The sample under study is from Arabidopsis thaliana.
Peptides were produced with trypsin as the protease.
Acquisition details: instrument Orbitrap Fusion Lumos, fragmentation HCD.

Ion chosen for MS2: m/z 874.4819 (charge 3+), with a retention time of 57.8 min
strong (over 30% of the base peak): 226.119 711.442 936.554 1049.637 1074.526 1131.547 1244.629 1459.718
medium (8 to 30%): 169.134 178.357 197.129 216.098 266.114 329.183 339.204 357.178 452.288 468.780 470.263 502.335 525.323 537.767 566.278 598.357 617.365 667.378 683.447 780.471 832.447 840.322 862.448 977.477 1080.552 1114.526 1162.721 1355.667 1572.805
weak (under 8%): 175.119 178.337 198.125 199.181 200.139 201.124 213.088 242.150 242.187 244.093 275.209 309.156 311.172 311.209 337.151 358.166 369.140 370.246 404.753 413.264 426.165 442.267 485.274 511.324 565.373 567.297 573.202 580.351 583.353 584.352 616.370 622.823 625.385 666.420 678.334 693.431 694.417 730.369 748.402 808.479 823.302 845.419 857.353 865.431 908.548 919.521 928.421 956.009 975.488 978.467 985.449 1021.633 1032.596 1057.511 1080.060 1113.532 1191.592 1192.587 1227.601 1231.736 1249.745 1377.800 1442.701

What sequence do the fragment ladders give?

The precursor at m/z 874.4819 with charge 3+ has a neutral mass of 2620.424 Da.

From a start of water plus a proton (19.018), the y ions read from the C-terminal end:
y2 275.209: +256.191 = maybe K + K
y4 502.335: +227.126 = a gap that may be A + R, or L/I + N, or Q + V (this step gives no order)
y5 617.365: +115.030 = D
y6 748.402: +131.037 = M
y7 862.448: +114.046 = N
y8 977.477: +115.029 = D
y9 1074.526: +97.049 = P
y10 1131.547: +57.021 = G
y11 1244.629: +113.082 = L/I
y13 1459.718: +215.089 = a gap that may be N + T, or Q + S (this step gives no order)
y14 1572.805: +113.087 = L/I
The whole peptide (MH+) lies 1048.63 above the last y ion, matching residues not identified by this step

b series | from N-terminus | start H+ (1.007):
b2 242.187: +241.180 = a gap that may be K + L/I (this step gives no order)
b3 370.246: +128.059 = Q
b4 485.274: +115.028 = D
b5 598.357: +113.083 = L/I
b6 711.442: +113.085 = L/I
b8 936.554: +225.112 = a gap that may be P + Q (this step gives no order)
b9 1049.637: +113.083 = L/I
b10 1162.721: +113.084 = L/I
b11 1249.745: +87.024 = S
b12 1377.800: +128.055 = Q

These singly charged ions give only part of the sequence: [gap 241.180]QDLL[gap 225.112]LLSQLGPDNMD[gap 227.126][gap 256.191]. L stands for leucine or isoleucine, which have the same mass.

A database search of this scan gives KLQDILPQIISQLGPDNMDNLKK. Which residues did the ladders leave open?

241.180 = KL (calculated 241.179)
225.112 = PQ (calculated 225.111)
227.126 = NL (calculated 227.127)
256.191 = KK (calculated 256.190)
Peptide mass: 2620.426 Da (calculated).

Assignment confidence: 99%
Explained peaks: 1131.547: y_10, 711.442: b_6, 936.554: b_8, 1049.637: b_9, 226.119: int PQ, 1074.526: y_9, 1244.629: y_11, 1459.718: y_13, 598.357: b_5, 339.204: int LPQ, 525.323: b_9^2+, 862.448: y_7, 566.278: y_10^2+, 502.335: y_4, 468.780: b_8^2+, 452.288: int ILPQ, 357.178: int LQD, 537.767: y_9^2+, 216.098: int SQ, 1114.526: y_10-NH3, 1162.721: b_10, 617.365: y_5, 1572.805: y_14, 683.447: a_6, 470.263: int LQDI, 329.183: int ISQ, 1355.667: y_12-NH3, 667.378: int PQIISQ, 977.477: y_8, 275.209: y_2, 748.402: y_6, 485.274: b_4, 956.009: y_17^2+, 201.124: int IS, 1377.800: b_12, 693.431: b_6-H2O, 694.417: b_6-NH3, 370.246: b_3, 1231.736: b_11-H2O, 311.172: int ISQ-H2O, 616.370: b_11-H2O^2+, 1113.532: y_10-H2O, 198.125: int PQ-CO, 1249.745: b_11, 1227.601: y_11-NH3, 242.187: b_2, 622.823: y_11^2+, 1442.701: y_13-NH3, 919.521: b_8-NH3, 442.267: int QIIS, 242.150: int LQ, 244.093: int QD, 1057.511: y_9-NH3, 573.202: int PDNMD, 730.369: y_13^2+, 845.419: y_7-NH3, 580.351: b_5-H2O, 404.753: b_7^2+, 213.088: int PD, 678.334: y_12-NH3^2+, 625.385: b_11^2+